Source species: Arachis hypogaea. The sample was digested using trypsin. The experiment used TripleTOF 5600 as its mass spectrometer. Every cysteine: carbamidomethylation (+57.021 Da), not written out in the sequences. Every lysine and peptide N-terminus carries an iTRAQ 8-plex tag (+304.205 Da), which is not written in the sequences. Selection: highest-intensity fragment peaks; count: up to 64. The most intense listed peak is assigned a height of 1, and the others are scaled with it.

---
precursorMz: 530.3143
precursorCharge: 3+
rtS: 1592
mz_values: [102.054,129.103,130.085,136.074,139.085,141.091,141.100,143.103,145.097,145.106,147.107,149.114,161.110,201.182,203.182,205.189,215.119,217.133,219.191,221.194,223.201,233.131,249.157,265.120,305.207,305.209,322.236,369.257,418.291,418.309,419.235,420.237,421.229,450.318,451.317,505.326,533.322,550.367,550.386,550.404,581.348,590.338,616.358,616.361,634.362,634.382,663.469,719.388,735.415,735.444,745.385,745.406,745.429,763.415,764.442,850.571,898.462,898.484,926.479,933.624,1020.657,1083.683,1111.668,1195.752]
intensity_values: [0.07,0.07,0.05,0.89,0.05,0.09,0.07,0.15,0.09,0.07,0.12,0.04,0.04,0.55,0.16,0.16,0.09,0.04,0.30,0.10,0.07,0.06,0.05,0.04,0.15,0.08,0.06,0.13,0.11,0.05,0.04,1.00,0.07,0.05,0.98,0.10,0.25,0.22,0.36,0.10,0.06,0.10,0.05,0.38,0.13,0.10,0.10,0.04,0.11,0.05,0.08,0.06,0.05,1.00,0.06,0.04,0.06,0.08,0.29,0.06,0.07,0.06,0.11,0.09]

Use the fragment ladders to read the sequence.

The 3+ precursor ion, m/z 530.3143, has neutral mass 1587.921 Da.

From a start of water plus a proton (19.018), the y ions read from the C-terminal end:
y1 451.317: +432.299 = K(+304.21)
y2 550.386: +99.069 = V
y3 663.469: +113.083 = L/I
Final y -> MH+: 925.46 = a gap, left open

The b ions, taken from the N-terminus, build up from a proton (1.007):
b1 420.237: +419.230 = D with the terminal +304.21
b2 533.322: +113.085 = L/I
b3 634.362: +101.040 = T
b4 763.415: +129.053 = E
b5 926.479: +163.064 = Y
MH+ minus water minus the last b ion: 644.44 = a gap, left open

matched_peptide = DLTEYLVK; calculated_mass = 1587.933 Da. The masses do not tell L from I, so that choice is not read from the ladders.

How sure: secure
Peak labels: [(451.32, "y1"), (550.39, "y2"), (663.47, "y3"), (420.24, "b1"), (533.32, "b2"), (634.36, "b3"), (763.42, "b4"), (926.48, "b5"), (616.36, "b3-H2O"), (745.41, "b4-H2O"), (505.33, "a2"), (735.42, "a4"), (898.48, "a5"), (102.05, "immonium E"), (136.07, "immonium Y")]